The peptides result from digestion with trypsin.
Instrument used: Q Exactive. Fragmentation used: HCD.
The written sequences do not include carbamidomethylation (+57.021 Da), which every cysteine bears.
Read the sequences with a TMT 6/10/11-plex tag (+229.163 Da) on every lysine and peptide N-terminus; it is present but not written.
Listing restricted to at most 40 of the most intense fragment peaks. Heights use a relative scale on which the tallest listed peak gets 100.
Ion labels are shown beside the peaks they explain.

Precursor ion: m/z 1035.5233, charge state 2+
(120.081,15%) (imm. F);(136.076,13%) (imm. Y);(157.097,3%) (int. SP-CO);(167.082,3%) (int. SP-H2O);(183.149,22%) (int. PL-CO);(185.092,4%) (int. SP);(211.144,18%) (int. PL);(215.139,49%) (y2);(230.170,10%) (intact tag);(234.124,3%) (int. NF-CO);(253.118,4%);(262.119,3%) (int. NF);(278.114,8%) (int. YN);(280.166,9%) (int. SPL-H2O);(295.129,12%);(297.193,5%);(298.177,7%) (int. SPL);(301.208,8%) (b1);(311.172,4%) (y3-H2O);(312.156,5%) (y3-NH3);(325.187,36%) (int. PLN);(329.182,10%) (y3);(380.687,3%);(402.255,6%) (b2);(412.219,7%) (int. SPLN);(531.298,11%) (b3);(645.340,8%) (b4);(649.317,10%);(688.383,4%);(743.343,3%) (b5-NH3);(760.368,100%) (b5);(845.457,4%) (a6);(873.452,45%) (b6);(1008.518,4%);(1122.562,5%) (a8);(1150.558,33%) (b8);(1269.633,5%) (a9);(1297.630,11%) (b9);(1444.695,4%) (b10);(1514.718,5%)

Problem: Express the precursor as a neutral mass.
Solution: The expression (m/z − 1.00728) × 2 evaluates to 2069.032 Da.

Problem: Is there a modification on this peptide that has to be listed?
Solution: No reportable modification.

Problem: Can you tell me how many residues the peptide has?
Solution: A total of 16 residues.

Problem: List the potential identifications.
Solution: ATENDIYNFFSPLNPV (99%)

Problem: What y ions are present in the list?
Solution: y2 and y3.

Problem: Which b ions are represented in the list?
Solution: b1, b2, b3, b4, b5, b6, b8, b9 and b10.